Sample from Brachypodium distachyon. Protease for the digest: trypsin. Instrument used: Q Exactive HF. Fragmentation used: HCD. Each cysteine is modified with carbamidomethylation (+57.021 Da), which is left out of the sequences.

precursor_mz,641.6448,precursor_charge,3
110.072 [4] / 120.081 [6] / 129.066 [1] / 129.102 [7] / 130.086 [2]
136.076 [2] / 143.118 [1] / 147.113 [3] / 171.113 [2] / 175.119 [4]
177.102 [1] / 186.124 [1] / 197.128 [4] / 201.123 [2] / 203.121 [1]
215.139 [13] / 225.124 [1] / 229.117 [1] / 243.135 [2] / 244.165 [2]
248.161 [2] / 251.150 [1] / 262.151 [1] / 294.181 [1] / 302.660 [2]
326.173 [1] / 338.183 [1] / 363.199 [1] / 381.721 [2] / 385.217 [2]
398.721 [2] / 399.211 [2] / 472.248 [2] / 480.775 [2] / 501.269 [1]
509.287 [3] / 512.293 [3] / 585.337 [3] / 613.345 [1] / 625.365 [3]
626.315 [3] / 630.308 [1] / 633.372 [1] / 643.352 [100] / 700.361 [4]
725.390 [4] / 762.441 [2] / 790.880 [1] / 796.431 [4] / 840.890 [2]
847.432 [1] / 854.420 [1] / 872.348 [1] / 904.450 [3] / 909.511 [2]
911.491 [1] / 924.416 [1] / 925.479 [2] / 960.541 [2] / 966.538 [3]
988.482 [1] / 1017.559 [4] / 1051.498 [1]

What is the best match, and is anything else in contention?
EITGKDVEM(ox)GFDLSHTK
Assignment confidence: 99%

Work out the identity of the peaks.
110.072 H immonium; 120.081 F immonium; 129.102 y1-H2O; 130.086 y1-NH3; 147.113 y1; 215.139 a2; 225.124 b2-H2O; 243.135 b2; 248.161 y2; 326.173 b3-H2O; 338.183 internal LSH; 363.199 b7-H2O 2+; 385.217 y3; 472.248 y4; 585.337 y5; 626.315 b6-H2O; 700.361 y6; 725.390 b7-H2O; 840.890 y15 2+; 847.432 y7; 854.420 b8-H2O; 904.450 y8; 1051.498 y9

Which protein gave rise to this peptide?
Thioredoxin reductase (LOC100829068, A0A0Q3NCX3), residues 405 to 421.